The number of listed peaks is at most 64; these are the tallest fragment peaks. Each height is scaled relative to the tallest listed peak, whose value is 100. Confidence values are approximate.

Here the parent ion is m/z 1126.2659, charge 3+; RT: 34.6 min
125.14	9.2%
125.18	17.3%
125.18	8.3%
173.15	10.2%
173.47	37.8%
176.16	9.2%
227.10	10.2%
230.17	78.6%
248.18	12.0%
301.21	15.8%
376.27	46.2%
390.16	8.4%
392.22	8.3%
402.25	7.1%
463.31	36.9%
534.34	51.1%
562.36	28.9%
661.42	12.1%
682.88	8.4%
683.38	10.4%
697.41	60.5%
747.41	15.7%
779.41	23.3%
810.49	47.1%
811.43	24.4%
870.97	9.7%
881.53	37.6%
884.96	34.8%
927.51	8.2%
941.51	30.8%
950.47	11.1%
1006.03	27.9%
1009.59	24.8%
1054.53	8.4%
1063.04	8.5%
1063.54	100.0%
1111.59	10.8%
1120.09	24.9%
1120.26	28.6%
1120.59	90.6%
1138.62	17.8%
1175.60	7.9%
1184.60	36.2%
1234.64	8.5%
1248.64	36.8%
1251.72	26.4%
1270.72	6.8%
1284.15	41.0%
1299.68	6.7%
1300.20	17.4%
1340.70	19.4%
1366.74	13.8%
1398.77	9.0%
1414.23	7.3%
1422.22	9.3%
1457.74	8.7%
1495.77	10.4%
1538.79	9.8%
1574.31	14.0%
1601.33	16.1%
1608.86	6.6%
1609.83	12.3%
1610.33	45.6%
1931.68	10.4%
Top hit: (+229.16)-ATTFEGNK(+229.16)E(+57.02)QFLEDLEQALYASK(+229.16) - 70%; something else - 30%
Precursor neutral mass: 3375.776 Da
Matched peaks: 230.17 intact tag; 301.21 b1; 376.27 y1; 402.25 b2; 463.31 y2; 534.34 y3; 697.41 y4; 747.41 b9++; 779.41 b5; 810.49 y5; 811.43 b10++; 881.53 y6; 884.96 b11++; 941.51 b12++; 950.47 b7; 1006.03 b13++; 1009.59 y7; 1054.53 b14-H2O++; 1063.54 b14++; 1120.09 b15++; 1120.26 prec-H2O+++; 1120.59 prec-NH3+++; 1138.62 y8; 1175.60 b16-H2O++; 1184.60 b16++; 1248.64 b17++; 1251.72 y9; 1284.15 b18++; 1299.68 y18++; 1340.70 b19++; 1366.74 y10; 1422.22 b20++; 1457.74 b21++; 1495.77 y11; 1538.79 y22++; 1608.86 y12

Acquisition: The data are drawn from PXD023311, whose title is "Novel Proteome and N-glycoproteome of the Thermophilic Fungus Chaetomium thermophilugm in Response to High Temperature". Source organism: Thermochaetoides thermophila. Conditions of this sample: strain: CGMCC 3.17990; material: mycelium; medium: CCM medium; time: 3 days growth; temperature: 30, 50 and 55 °C mixed in one TMT set; fraction: 4. Protein cleavage by trypsin. Mass spectrometer Q Exactive Plus, fragmentation HCD.